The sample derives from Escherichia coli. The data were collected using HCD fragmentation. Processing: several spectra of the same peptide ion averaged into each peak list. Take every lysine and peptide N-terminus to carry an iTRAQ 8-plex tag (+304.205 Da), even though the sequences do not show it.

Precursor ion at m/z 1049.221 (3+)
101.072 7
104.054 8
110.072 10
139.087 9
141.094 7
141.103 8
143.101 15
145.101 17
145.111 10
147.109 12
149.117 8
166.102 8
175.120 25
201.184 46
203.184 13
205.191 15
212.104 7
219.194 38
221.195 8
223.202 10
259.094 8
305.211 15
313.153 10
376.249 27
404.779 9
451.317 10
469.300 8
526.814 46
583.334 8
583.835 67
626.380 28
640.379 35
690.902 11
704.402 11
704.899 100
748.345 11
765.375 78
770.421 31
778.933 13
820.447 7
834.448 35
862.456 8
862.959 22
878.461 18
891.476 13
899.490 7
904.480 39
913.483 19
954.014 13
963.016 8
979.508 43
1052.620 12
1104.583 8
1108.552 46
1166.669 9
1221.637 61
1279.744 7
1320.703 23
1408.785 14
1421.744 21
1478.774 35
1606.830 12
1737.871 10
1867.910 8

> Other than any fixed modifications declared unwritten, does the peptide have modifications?
Nope.

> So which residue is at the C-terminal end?
The residue is arginine (R).

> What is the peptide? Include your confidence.
AKEDNIEMQGTVLETLPNTMFR
ID confidence: near certain

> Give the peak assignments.
704.899 b(7)^2, 765.375 y(6), 583.835 b(5)^2, 1221.637 y(10), 526.814 b(4)^2, 1108.552 y(9), 979.508 y(8), 904.480 b(11)-H2O^2, 1478.774 y(13), 640.379 b(6)^2, 834.448 b(9)^2, 770.421 b(8)^2, 376.249 b(1), 175.120 y(1), 1320.703 y(11), 862.959 b(10)^2, 1421.744 y(12), 913.483 b(11)^2, 878.461 y(7), 305.211 intact tag, 1408.785 b(7), 954.014 b(12)-H2O^2, 1052.620 b(4), 1606.830 y(14), 748.345 y(6)-NH3, 313.153 int PNT, 1737.871 y(15), 404.779 b(2)^2, 1166.669 b(5), 963.016 b(12)^2, 104.054 imm M, 469.300 b(3)^2, 1279.744 b(6), 101.072 imm Q, 212.104 int PN

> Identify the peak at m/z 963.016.
The m/z 963.016 peak is b(12)^2, meaning the first 12 residues (AKEDNIEMQGTV), charge 2+.

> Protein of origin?
Translation initiation factor IF-1 (infA, P69222), residues 2 to 23.